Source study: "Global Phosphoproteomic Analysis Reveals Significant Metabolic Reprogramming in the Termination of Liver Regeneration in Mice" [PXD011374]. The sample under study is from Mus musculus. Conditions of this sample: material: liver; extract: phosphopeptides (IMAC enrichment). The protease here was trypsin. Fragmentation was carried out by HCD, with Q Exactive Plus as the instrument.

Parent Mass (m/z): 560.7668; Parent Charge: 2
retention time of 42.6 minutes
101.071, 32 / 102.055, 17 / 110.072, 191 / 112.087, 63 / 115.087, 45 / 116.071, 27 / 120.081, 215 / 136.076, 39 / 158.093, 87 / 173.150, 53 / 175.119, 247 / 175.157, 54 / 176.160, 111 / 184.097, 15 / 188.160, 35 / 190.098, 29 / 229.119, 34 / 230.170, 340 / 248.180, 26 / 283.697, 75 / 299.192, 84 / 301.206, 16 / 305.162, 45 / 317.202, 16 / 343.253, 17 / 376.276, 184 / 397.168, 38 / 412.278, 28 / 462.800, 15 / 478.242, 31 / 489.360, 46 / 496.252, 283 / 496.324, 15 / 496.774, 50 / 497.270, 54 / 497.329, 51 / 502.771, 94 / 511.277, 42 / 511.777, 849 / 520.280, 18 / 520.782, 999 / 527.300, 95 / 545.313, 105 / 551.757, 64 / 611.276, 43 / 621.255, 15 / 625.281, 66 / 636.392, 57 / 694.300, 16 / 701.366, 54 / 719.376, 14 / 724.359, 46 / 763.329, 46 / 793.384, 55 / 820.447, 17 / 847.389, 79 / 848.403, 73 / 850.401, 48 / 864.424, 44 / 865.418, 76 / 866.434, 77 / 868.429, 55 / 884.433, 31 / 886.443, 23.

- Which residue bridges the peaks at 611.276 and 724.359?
  It works out to 113.083, which fits leucine or isoleucine (L/I) (residue mass 113.084).

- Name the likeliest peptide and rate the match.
  (tmt)-S(ph)IDSSFR (99%)

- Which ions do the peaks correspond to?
  112.087 immonium R-NH3, 120.081 immonium F, 158.093 y1-NH3, 175.119 y1, 230.170 whole tag, 305.162 y2-NH3, 397.168 b1, 412.278 b2-H3PO4, 478.242 y4-H2O, 496.252 y4, 511.777 prec-H3PO4(2+), 527.300 b3-H3PO4, 551.757 prec-H2O(2+), 611.276 y5, 625.281 b3, 694.300 b4-H2O, 701.366 b5-H3PO4, 724.359 y6

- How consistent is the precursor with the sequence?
  Calc. m/z 560.7655, error +2.3 ppm.

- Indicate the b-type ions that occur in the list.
  b1 and b3.